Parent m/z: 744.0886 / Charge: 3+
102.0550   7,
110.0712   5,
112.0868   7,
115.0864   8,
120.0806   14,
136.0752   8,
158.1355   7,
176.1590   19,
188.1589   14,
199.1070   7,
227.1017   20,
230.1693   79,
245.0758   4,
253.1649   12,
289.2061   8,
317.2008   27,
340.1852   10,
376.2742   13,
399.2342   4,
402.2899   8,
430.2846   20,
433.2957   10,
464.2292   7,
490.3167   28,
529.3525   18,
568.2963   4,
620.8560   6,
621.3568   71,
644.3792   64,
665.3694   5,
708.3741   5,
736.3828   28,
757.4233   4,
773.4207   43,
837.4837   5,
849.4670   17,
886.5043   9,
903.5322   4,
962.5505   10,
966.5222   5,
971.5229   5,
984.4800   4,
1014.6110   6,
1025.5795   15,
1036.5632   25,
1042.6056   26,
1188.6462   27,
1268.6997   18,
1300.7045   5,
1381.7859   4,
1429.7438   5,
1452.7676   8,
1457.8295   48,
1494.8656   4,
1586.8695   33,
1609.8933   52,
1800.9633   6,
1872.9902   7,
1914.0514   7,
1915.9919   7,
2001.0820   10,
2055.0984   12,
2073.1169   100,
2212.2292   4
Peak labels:
mz,ion
376.2742,y1 +K(+229.16)
433.2957,y2 +G
490.3167,y3 +G
621.3568,y4 +M
736.3828,y5 +N(+0.98)
849.4670,y6 +I
962.5505,y7 +I
1188.6462,y9 +PE
1457.8295,y11 +LR
1586.8695,y12 +E
1800.9633,y14 +VD
1914.0514,y15 +L
317.2008,b1 +(+229.16)-S
430.2846,b2 +L
529.3525,b3 +V
644.3792,b4 +D
773.4207,b5 +E
886.5043,b6 +L
1042.6056,b7 +R
1268.6997,b9 +PE
1381.7859,b10 +I
1494.8656,b11 +I
1609.8933,b12 +N(+0.98)
1025.5795,b7-NH3
289.2061,a1
402.2899,a2
1014.6110,a7
199.1070,internal-PE-CO
227.1017,internal-PE
245.0758,internal-DE
340.1852,internal-PEI
399.2342,internal-ELR
568.2963,internal-PEIIN(+0.98)
102.0550,imm. E
112.0868,imm. R-NH3
230.1693,cleaved tag
ID: (+229.16)-SLVDELRPEIIN(+0.98)MGGK(+229.16)
Certainty: very strong, 99%
PTMs: a TMT 6/10/11-plex tag on the N-terminus, deamidation on N12 and a TMT 6/10/11-plex tag on K16; Formula: C92[13C]8H170N22[15N]2O30S; Calculated monoisotopic mass: 2229.2444 Da; Mass error: -0.2 ppm; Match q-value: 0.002; Protein match: Small ribosomal subunit protein RACK1 (NEMVEDRAFT_v1g167953, A7S9A5); Position in protein: 265-280; Organism: Nematostella vectensis; Order not fixed by the main ion series: P8-E9

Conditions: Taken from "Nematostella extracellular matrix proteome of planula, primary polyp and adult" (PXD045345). The sample was sourced from Nematostella vectensis. Experimental condition: material: decellularized mesoglea (extracellular matrix). Proteolysis was carried out with trypsin. The spectra were recorded on Q Exactive.